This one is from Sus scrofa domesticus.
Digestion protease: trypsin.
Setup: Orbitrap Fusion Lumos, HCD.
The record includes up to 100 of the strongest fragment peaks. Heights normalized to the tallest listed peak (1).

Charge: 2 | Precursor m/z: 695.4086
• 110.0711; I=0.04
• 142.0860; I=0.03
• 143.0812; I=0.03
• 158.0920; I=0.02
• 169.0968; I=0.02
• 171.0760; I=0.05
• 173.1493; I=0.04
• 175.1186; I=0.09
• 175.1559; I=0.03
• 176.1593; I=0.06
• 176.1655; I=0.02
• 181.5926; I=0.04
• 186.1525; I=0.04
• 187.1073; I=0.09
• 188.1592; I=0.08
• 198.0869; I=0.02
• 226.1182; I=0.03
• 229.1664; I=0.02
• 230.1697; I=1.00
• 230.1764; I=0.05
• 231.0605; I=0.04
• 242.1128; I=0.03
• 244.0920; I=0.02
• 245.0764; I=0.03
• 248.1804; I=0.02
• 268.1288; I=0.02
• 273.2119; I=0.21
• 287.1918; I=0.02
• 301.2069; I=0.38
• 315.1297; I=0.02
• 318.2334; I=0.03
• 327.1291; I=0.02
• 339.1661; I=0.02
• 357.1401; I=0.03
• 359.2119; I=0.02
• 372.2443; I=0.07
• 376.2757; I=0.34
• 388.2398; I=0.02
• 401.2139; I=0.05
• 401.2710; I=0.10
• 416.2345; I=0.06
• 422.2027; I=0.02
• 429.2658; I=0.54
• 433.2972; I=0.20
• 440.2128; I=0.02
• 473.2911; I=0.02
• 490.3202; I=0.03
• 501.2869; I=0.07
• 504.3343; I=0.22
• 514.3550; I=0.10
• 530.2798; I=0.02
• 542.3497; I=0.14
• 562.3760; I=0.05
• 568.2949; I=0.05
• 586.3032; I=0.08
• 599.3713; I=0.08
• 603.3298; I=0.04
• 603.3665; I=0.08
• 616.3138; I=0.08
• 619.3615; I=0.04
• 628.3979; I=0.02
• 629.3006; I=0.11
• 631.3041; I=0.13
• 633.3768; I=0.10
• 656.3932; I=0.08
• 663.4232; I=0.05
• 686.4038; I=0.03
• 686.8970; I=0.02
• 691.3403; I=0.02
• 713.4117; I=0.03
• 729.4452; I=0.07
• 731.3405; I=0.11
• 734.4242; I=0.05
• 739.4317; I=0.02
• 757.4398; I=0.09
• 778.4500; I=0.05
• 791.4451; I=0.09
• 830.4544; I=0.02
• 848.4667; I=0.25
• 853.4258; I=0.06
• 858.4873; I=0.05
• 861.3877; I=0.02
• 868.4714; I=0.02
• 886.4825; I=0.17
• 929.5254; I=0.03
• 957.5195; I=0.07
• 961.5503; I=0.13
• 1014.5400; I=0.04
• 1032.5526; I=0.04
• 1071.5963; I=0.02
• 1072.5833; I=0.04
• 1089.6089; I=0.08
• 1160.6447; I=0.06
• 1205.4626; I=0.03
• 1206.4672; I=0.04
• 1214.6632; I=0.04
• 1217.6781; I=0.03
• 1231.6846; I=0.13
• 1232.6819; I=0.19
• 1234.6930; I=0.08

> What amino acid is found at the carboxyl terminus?
The residue is lysine (K).

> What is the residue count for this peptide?
Length: 10 residues.

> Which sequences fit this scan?
[+229.1629]-AQLGGTEAGK[+229.1629] (99%)

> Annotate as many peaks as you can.
* 230.1697 = whole tag
* 273.2119 = a1+
* 301.2069 = b1+
* 376.2757 = y1+
* 401.2710 = a2+
* 429.2658 = b2+
* 433.2972 = y2+
* 504.3343 = y3+
* 514.3550 = a3+
* 542.3497 = b3+
* 599.3713 = b4+
* 628.3979 = a5+
* 633.3768 = y4+
* 656.3932 = b5+
* 686.4038 = prec-H2O++
* 686.8970 = prec-NH3++
* 729.4452 = a6+
* 734.4242 = y5+
* 739.4317 = b6-H2O+
* 757.4398 = b6+
* 791.4451 = y6+
* 830.4544 = y7-H2O+
* 848.4667 = y7+
* 858.4873 = a7+
* 868.4714 = b7-H2O+
* 886.4825 = b7+
* 929.5254 = a8+
* 957.5195 = b8+
* 961.5503 = y8+
* 1014.5400 = b9+
* 1071.5963 = y9-H2O+
* 1072.5833 = y9-NH3+
* 1089.6089 = y9+

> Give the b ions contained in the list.
b1, b2, b3, b4, b5, b6, b7, b8 and b9.

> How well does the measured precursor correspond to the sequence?
From the calculated m/z, 695.4087, an error of -0.2 ppm follows.